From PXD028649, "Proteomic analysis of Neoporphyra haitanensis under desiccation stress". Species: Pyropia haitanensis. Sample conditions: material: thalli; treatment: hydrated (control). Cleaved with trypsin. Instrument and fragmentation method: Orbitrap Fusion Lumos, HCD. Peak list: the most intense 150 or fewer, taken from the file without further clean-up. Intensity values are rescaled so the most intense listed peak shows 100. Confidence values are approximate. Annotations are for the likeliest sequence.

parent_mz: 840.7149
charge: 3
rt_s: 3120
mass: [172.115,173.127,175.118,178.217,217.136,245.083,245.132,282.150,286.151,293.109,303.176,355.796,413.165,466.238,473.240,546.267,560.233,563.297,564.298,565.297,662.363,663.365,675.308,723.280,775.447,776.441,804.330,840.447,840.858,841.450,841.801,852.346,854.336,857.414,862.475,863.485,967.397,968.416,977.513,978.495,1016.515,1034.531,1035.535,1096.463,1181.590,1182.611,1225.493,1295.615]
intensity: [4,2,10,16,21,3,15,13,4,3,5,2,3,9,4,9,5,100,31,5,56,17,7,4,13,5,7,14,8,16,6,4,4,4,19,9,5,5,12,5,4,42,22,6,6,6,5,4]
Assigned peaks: 175.118 -> y1 +R; 303.176 -> y2 +Q; 466.238 -> y3 +Y; 563.297 -> y4 +P; 282.150 -> y4^2; 662.363 -> y5 +V; 775.447 -> y6 +I; 862.475 -> y7 +S; 977.513 -> y8 +D; 1034.531 -> y9 +G; 1181.590 -> y10 +F; 1295.615 -> y11 +N; 245.132 -> b2 +ML; 473.240 -> b4 +LD; 675.308 -> b6 +SD; 804.330 -> b7 +E; 967.397 -> b8 +Y; 1096.463 -> b9 +E; 1225.493 -> b10 +E; 286.151 -> y2-NH3; 546.267 -> y4-NH3; 1016.515 -> y9-H2O; 217.136 -> a2; 564.298 -> y4 iso1; 565.297 -> y4 iso2; 663.365 -> y5 iso1; 863.485 -> y7 iso1; 1035.535 -> y9 iso1
Peptide call: MLLDSDEYEENFGDSIVPYQR (99%)
Mass error: +2.6 ppm | Cleavages seen: 17 of 20 | Cleavage: one end was not made by the enzyme | Residues the ladder does not order: M1-L2, L3-D4, S5-D6